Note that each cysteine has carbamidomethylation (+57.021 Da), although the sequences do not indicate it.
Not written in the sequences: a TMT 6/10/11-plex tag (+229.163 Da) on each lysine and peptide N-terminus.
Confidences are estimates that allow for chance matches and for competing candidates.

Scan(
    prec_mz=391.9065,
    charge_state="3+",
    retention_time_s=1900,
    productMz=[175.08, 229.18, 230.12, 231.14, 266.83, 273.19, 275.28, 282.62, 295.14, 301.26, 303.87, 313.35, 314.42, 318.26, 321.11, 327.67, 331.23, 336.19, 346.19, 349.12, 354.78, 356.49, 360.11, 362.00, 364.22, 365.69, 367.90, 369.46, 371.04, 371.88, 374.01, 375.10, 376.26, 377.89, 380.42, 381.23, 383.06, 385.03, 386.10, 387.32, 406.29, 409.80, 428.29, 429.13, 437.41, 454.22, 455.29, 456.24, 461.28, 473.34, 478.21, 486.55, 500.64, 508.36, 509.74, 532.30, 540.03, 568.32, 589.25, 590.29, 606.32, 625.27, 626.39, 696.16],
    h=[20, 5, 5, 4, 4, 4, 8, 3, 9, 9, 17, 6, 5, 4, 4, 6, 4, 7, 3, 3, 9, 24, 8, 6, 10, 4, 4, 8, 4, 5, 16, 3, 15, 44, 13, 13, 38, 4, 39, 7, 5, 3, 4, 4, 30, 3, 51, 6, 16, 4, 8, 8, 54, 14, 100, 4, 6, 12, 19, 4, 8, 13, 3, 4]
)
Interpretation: APGLGAFRR (near certain)
Mods: only the fixed ones
Calculated mass: 1172.6981 Da
Backbone bonds with an ion: 7 of 8
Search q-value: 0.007
Organism: Homo sapiens
Neutral mass: 1172.698 Da
Residues the ladder does not order: P2-G3
Peak identities:
- 175.08: y1
- 273.19: a1
- 275.28: y4^2
- 301.26: b1
- 303.87: y5^2
- 331.23: y2
- 386.10: parent-H2O^3
- 437.41: y8^2
- 455.29: b3
- 456.24: b3 iso1
- 461.28: y3-NH3
- 478.21: y3
- 500.64: b8^2
- 568.32: b4
- 589.25: y5-NH3
- 590.29: y5-NH3 iso1
- 606.32: y5
- 625.27: b5
- 626.39: b5 iso1

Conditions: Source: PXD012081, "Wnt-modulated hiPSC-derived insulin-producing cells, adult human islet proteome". This sample is of Homo sapiens origin. Recorded for this sample: run type: fraction series; material: hiPSC-derived pancreatic endocrine cells and adult pancreatic islets (mixed in TMT pool); extract: basic pH reversed-phase peptide fraction. The proteins were cleaved with trypsin. Precursors were fragmented using CID; instrument: Orbitrap Fusion. The fragment scans are low resolution (about ±0.5 m/z).